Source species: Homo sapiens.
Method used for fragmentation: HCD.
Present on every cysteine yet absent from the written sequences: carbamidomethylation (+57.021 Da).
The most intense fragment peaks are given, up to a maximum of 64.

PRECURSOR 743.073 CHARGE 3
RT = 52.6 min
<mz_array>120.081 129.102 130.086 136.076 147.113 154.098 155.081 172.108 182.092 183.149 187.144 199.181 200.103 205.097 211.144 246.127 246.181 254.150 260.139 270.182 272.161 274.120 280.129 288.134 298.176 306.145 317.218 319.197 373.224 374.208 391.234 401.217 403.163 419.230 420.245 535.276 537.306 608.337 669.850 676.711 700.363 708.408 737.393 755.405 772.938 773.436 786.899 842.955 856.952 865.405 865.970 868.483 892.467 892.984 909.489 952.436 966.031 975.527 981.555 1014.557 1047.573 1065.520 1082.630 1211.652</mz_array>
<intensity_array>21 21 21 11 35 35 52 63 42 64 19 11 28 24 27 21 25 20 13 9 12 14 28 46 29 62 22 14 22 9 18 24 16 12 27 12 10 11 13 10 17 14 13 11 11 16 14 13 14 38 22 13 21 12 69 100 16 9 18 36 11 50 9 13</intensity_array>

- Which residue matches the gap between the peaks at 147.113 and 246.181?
  The gap comes to 99.068. The residue that fits is valine (V), residue mass 99.068.

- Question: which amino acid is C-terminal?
  K, lysine.

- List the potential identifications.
  QAPLSWELVRPHIYGYAVK
P(correct): 0.99

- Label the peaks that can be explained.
    129.10 y1-H2O
  130.09 y1-NH3
  136.08 Y immonium
  147.11 y1
  172.11 a2
  182.09 b2-H2O
  200.10 b2
  246.18 y2
  280.13 b3-NH3
  298.18 int PLS
  317.22 y3
  403.16 int SWE
  537.31 y5
  676.71 y17(3+)
  700.36 y6
  708.41 y12(2+)
  737.39 precursor-NH3(3+)
  772.94 y13(2+)
  773.44 y13(2+) iso1
  865.97 y14(2+)
  909.49 y15(2+)
  966.03 y16(2+)
  1014.56 y17(2+)